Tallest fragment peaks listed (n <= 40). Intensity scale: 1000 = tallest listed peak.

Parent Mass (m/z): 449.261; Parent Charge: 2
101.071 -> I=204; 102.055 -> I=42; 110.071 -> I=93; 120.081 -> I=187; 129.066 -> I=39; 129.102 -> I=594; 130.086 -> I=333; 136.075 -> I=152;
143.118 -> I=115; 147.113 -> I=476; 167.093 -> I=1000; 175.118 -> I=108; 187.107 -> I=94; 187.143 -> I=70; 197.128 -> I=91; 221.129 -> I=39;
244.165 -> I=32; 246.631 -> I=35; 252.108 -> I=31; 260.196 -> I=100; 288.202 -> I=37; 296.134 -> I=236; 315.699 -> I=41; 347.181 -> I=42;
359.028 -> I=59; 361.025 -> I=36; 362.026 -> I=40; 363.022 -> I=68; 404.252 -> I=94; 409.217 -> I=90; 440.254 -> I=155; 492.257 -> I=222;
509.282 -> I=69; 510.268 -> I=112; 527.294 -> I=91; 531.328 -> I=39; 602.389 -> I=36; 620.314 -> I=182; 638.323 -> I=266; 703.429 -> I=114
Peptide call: H[Carbamidomethyl]TLTQIK
Confidence: low
Competing matches: [Carbamidomethyl]-HTLTQIK - low
The peaks do not settle the modification site.
Protein: T-complex protein 1 subunit zeta (Cct6a, P80317)
Taxon: Mus musculus
Observed mass: 896.507 Da
Annotated peaks (top candidate): [(101.071, "immonium Q"), (110.071, "immonium H"), (129.102, "y1-H2O"), (130.086, "y1-NH3"), (147.113, "y1"), (167.093, "a1"), (246.631, "b4-H2O^2"), (260.196, "y2"), (296.134, "b2"), (409.217, "b3"), (440.254, "prec-H2O^2"), (492.257, "b4-H2O"), (510.268, "b4"), (602.389, "y5"), (620.314, "b5-H2O"), (638.323, "b5"), (703.429, "y6")]

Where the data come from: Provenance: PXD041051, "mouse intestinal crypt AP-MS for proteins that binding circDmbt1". Source organism: Mus musculus. Sample conditions: material: intestinal crypt protein extract; treatment: control RNA probe pull-down; extract: biotin RNA probe pull-down eluate. Proteins were digested with trypsin. Setup: Q Exactive, HCD.